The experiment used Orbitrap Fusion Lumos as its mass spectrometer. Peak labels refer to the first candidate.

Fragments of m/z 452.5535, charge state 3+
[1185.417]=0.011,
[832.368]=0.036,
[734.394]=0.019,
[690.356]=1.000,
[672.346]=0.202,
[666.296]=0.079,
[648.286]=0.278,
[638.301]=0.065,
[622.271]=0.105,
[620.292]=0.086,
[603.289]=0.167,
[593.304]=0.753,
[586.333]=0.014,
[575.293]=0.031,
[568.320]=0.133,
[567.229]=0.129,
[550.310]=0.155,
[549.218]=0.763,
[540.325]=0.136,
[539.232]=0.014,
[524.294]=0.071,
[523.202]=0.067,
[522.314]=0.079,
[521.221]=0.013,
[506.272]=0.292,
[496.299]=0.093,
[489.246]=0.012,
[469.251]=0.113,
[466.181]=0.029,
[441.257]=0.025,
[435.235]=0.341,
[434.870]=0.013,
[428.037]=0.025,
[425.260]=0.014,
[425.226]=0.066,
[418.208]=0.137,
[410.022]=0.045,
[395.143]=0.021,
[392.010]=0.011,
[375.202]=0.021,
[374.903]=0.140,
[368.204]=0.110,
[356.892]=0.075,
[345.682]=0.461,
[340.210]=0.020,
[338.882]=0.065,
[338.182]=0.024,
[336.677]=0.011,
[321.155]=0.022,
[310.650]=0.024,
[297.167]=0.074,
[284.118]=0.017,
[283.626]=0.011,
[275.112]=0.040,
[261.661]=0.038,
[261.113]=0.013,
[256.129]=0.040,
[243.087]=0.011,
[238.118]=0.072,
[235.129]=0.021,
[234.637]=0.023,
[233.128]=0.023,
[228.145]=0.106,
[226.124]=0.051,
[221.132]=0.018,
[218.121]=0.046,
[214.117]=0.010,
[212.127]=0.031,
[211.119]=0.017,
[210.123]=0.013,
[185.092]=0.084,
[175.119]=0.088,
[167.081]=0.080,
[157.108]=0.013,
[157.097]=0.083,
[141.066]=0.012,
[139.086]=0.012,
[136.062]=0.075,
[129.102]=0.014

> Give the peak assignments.
690.356 y6+, 549.218 b5-H2O+, 593.304 y5+, 345.682 y6++, 435.235 y3+, 506.272 y4+, 648.286 b6-H2O+, 672.346 y6-H2O+, 418.208 y3-NH3+, 568.320 b6-H3PO4+, 567.229 b5+, 469.251 b5-H3PO4+, 368.204 b4-H3PO4+, 228.145 b2+, 175.119 y1+, 185.092 internal PS, 157.097 internal PS-CO, 167.081 internal PS-H2O, 666.296 b6+, 238.118 internal PSA-H2O, 638.301 a6+, 218.121 y3++, 256.129 internal PSA, 275.112 b5-H2O++, 832.368 b8-H2O+, 575.293 y5-H2O+, 466.181 b4+, 338.182 y2+, 321.155 y2-NH3+, 395.143 b3+, 235.129 b5-H3PO4++, 211.119 b2-NH3+, 284.118 b5++, 539.232 a5+, 157.108 y1-H2O+, 489.246 y4-NH3+, 336.677 y6-H2O++

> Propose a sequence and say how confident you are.
* RAS[+79.9663]ATVPSAPYR [99%]